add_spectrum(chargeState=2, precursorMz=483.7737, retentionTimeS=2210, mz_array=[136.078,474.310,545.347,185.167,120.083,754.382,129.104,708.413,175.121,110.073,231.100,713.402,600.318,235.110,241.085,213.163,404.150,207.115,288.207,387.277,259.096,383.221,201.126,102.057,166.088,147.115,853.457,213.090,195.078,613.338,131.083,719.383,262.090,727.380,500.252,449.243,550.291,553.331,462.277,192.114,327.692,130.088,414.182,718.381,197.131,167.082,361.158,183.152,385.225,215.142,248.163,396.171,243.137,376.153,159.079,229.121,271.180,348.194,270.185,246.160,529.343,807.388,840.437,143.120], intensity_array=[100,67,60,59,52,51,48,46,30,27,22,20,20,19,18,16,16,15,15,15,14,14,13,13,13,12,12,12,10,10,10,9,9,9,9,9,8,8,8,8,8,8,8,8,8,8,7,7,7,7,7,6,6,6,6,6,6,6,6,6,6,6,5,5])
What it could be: {"IVGFTTNSK": 0.99}
Monoisotopic mass: 965.5182 Da | Share of listed intensity explained: 27% | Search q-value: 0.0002 | Protein match: Putative hemin transport system permease protein HrtB (RAK27_12805, A0AAW9K1C8) | Precursor neutral mass: 965.533 Da
Assigned peaks: 185.167 -> a_2+, 120.083 -> imm F, 754.382 -> y_7+, 129.104 -> y_1-H2O+, 213.163 -> b_2+, 147.115 -> y_1+, 853.457 -> y_8+, 449.243 -> y_4+, 550.291 -> y_5+, 130.088 -> y_1-NH3+, 348.194 -> y_3+, 270.185 -> b_3+

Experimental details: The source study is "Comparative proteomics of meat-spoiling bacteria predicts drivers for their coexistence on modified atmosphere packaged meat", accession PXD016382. Sample conditions: material: bacterial cells; medium: meat simulation medium; time: exponential growth phase. The proteins were cleaved with trypsin. The spectra come from Q Exactive HF-X, and fragmentation was by HCD.